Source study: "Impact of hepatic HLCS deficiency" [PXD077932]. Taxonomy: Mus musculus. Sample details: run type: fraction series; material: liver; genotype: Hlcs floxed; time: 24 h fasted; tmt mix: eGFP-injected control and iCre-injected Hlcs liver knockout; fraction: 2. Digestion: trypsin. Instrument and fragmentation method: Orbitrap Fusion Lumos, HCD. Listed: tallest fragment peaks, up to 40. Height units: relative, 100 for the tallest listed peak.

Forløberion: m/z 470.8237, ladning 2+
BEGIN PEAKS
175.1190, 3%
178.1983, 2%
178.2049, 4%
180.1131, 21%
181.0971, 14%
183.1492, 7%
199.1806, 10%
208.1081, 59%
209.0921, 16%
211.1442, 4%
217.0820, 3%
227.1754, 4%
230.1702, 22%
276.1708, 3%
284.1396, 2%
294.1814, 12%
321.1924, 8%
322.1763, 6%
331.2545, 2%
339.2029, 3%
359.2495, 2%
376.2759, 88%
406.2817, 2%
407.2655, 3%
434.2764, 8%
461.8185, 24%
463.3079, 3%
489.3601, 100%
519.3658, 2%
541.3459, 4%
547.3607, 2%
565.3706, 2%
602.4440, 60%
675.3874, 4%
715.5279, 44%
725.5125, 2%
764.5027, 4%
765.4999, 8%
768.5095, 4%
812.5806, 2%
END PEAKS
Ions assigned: y1 +K[TMT6plex] at 376.2759; y2 +I at 489.3601; y3 +I at 602.4440; y5 +IP at 812.5806; b4 at 339.2029; b6 +II at 565.3706; y1-NH3 at 359.2495; b4-H2O at 321.1924; b5-H2O at 434.2764; b6-H2O at 547.3607; p-H2O^2+ at 461.8185; internal IP-CO at 183.1492; internal II-CO at 199.1806; internal IP at 211.1442; internal II at 227.1754; cleaved tag at 230.1702
Best hit: AGIPIIK[TMT6plex]
ID confidence: medium, 75%
Not ruled out: AGPIIIK[TMT6plex] [very low, 20%]